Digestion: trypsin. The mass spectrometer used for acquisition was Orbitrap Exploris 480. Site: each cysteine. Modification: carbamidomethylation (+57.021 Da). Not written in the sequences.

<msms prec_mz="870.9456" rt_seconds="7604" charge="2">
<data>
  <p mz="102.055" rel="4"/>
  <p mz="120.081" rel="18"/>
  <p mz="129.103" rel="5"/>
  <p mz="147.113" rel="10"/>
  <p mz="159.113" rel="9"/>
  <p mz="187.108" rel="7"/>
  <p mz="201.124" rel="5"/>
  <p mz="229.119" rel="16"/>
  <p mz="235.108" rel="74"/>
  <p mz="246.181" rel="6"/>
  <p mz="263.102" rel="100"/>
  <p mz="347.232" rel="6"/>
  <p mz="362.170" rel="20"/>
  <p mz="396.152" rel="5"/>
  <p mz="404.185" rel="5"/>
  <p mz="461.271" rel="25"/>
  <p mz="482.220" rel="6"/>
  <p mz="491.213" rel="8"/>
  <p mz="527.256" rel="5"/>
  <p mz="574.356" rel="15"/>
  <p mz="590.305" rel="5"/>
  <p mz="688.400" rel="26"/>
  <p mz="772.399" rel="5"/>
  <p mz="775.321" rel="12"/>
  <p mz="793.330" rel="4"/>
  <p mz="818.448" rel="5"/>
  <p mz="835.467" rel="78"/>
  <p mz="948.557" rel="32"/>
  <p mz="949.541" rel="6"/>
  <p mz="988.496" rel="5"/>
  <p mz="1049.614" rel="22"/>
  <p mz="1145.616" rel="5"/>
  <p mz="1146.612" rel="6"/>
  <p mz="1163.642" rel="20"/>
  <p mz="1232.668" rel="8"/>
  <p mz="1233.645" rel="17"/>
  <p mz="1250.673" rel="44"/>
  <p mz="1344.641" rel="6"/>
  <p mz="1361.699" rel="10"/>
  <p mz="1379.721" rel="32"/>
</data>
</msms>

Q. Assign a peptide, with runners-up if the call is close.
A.
* DFVESNTIFNLNTVK (99%)

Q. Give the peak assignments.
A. 102.055: immonium E; 120.081: immonium F; 129.103: y_1-H2O; 147.113: y_1; 201.124: TV internal; 229.119: VE internal; 235.108: a_2; 246.181: y_2; 263.102: b_2; 347.232: y_3; 362.170: b_3; 461.271: y_4; 491.213: b_4; 574.356: y_5; 688.400: y_6; 775.321: b_7-H2O; 793.330: b_7; 818.448: y_7-NH3; 835.467: y_7; 948.557: y_8; 1146.612: y_10-NH3; 1163.642: y_10; 1232.668: y_11-H2O; 1233.645: y_11-NH3; 1250.673: y_11; 1361.699: y_12-H2O; 1379.721: y_12